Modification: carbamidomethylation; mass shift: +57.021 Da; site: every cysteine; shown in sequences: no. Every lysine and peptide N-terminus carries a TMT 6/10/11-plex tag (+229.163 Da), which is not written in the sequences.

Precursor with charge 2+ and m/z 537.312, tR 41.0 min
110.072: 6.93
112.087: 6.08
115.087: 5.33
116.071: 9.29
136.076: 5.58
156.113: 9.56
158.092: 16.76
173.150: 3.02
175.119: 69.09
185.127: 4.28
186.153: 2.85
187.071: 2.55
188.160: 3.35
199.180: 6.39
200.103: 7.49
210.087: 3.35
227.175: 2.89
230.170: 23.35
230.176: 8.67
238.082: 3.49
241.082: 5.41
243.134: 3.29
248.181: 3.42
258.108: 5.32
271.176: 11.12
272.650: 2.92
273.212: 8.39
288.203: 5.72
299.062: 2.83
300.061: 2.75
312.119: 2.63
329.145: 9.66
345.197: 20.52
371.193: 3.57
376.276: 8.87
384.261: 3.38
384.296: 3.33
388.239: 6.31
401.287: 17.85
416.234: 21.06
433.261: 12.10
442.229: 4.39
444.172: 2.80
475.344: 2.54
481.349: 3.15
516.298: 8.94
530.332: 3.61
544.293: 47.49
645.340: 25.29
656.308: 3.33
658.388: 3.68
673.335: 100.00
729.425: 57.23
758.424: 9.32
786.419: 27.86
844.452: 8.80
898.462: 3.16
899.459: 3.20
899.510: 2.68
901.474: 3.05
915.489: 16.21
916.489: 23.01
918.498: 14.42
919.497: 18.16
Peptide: DAQELLR - 0.70 or DAQEIIR - 0.25
These differ only by I and L, which have the same mass.
Assignments (top candidate):
m/z 673.34: b4+
m/z 175.12: y1+
m/z 729.43: y6+
m/z 544.29: b3+
m/z 786.42: b5+
m/z 645.34: a4+
m/z 230.17: intact tag
m/z 416.23: b2+
m/z 345.20: b1+
m/z 401.29: y3+
m/z 158.09: y1-NH3+
m/z 271.18: y2-NH3+
m/z 329.15: AQE internal
m/z 758.42: a5+
m/z 516.30: a3+
m/z 200.10: AQ internal
m/z 199.18: LL-CO internal
m/z 388.24: a2+
m/z 112.09: imm R-NH3
m/z 288.20: y2+
m/z 258.11: QE internal
m/z 442.23: AQEL internal
m/z 658.39: y5+
m/z 530.33: y4+
m/z 371.19: QEL internal
m/z 384.26: y3-NH3+
m/z 656.31: b4-NH3+
m/z 243.13: EL internal
m/z 227.18: LL internal
m/z 899.51: b6+

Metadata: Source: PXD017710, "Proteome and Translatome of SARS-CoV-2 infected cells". Sample: Homo sapiens. Conditions of this sample: run type: fraction series; material: cells; fraction: 2. enzyme=trypsin. Mass spectrometer: Q Exactive HF. Fragmentation method: HCD.